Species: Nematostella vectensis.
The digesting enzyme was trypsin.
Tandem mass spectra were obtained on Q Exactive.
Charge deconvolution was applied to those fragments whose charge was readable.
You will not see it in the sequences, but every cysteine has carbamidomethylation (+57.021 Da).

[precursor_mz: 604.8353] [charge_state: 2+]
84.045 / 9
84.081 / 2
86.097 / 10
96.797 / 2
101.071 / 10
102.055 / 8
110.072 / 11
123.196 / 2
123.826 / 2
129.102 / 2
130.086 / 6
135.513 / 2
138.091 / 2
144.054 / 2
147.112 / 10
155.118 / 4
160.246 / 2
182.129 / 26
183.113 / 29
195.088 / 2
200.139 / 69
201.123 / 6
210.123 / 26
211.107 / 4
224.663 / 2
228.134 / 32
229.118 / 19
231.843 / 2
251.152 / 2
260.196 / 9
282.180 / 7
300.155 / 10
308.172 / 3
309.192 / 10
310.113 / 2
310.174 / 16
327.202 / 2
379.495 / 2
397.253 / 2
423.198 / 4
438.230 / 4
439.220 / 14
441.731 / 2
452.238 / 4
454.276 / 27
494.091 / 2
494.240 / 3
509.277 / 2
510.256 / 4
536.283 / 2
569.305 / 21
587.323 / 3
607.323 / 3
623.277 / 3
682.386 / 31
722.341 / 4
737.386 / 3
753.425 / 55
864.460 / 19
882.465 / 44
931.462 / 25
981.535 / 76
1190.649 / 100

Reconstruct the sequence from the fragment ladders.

The precursor's neutral mass is 1207.656 Da, given m/z 604.8353 and charge 2+.

y fragments, read from the C-terminus, starting with one water and one proton (19.018):
y1 147.112: +128.094 = K
y2 260.196: +113.084 = L/I
y3 397.253: +137.057 = H
y4 454.276: +57.023 = G
y5 569.305: +115.029 = D
y6 682.386: +113.081 = L/I
y7 753.425: +71.039 = A
y8 882.465: +129.040 = E
y9 981.535: +99.070 = V
Remainder from the last y ion to MH+: 227.13 = a mass that would fit A + R, or L/I + N, or Q + V

The b ladder begins at 1.007 (a proton) and is read from the N-terminus:
b2 228.134: +227.127 = a mass that would fit A + R, or L/I + N, or Q + V
b3 327.202: +99.068 = V

Putting the steps together: <227.127>VEALDGHLK. This is not a full sequence. Any L could be I.

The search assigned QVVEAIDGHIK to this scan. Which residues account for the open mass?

- QV: calculated 227.127, observed 227.127
The peptide's calculated mass is 1207.656 Da.

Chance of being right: 0.99
Peak assignments:
84.045 → immonium E-H2O
84.081 → immonium K-NH3
86.097 → immonium L/I
101.071 → a1
102.055 → immonium E
110.072 → immonium H
129.102 → y1-H2O
130.086 → y1-NH3
147.112 → y1
195.088 → GH internal
200.139 → a2
201.123 → VE-CO internal
210.123 → b2-H2O
211.107 → b2-NH3
228.134 → b2
229.118 → VE internal
251.152 → HI internal
260.196 → y2
300.155 → VEA internal
308.172 → GHI internal
309.192 → b3-H2O
310.113 → DGH internal
310.174 → b3-NH3
327.202 → b3
397.253 → y3
423.198 → IDGH internal
438.230 → b4-H2O
439.220 → b4-NH3
454.276 → y4
510.256 → b5-NH3
569.305 → y5
682.386 → y6
737.386 → b7-H2O
753.425 → y7
864.460 → y8-H2O
882.465 → y8
931.462 → b9-H2O
981.535 → y9